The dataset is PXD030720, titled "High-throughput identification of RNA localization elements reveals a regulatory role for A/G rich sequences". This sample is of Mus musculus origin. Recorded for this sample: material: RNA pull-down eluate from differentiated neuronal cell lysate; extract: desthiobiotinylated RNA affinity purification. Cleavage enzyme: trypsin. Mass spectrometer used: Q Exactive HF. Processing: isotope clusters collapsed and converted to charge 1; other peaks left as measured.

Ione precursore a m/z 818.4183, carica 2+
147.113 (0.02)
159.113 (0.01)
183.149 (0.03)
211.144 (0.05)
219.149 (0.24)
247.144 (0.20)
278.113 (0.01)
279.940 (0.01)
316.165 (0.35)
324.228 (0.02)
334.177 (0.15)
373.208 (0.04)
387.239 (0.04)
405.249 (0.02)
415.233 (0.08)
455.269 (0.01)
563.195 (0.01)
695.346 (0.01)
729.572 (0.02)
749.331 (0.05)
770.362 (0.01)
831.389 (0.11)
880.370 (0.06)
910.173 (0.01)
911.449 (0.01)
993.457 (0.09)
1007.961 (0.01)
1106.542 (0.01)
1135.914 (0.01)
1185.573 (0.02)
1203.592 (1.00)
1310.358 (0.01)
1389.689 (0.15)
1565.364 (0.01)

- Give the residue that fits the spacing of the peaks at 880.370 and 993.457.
  The observed gap, 113.087, agrees with the residue mass of leucine or isoleucine (L/I), 113.084.

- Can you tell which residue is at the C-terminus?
  Lysine, written K.

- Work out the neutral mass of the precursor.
  Computed: 1634.822 Da. Method: (m/z − 1.00728) × 2.

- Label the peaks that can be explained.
  y1 147.113 | int(PI-CO) 183.149 | int(PI) 211.144 | a2 219.149 | b2 247.144 | b3-H2O 316.165 | int(PII) 324.228 | b3 334.177 | y3 373.208 | b4-H2O 415.233 | int(PIIM) 455.269 | y13²⁺ 695.346 | y7 749.331 | y8 880.370 | y9 993.457 | y10 1106.542 | y11-H2O 1185.573 | y11 1203.592 | y13 1389.689

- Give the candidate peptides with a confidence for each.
  FVSVPIIMSSSDPEK
Confidence in the match: confident
Next best: none close